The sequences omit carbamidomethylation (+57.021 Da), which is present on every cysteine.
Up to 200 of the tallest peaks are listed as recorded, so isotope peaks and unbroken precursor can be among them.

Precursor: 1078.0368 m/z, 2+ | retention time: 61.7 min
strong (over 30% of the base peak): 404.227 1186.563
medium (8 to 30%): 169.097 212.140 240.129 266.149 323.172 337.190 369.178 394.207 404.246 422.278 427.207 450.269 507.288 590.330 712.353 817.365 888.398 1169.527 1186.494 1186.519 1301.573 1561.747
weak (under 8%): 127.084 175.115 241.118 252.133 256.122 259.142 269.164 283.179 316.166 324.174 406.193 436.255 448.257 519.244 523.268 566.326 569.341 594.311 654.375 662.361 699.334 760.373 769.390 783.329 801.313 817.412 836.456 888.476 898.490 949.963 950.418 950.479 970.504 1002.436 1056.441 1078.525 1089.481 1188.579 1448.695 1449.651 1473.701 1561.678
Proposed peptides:
- VTGPPAALFDPSNAGPSGDAGTR, good, 90%
PTMs: none
Precursor error: +11.5 ppm
Intensity explained: 45%
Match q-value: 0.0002
Order not fixed by the main ion series: V1-A7, L8-F9, S12-A14, P16-G18, A20-R23
Marked peaks:
252.133	int GPP
259.142	y2-NH3
266.149	int PPA
316.166	y3-NH3
323.172	int GPPA
324.174	int GPPA isotope
337.190	b4-H2O
404.227	y4
519.244	y5
760.373	y8
817.365	y9
836.456	b9-H2O
1089.481	y12
1169.527	y13-NH3
1186.563	y13
1301.573	y14
1561.747	y16

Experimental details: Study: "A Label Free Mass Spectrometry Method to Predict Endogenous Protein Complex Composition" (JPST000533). Sample species: Arabidopsis thaliana. Protein correlation profiling of native soluble leaf extracts from Arabidopsis to predict the composition of endogenous protein complexes. RuBisCO-depleted cytosol-enriched extracts from two biological replicates were separated by size exclusion and ion exchange chromatography, and each fraction was analysed by label-free LC-MS/MS; elution profiles were clustered to predict complexes. The digesting enzyme was trypsin.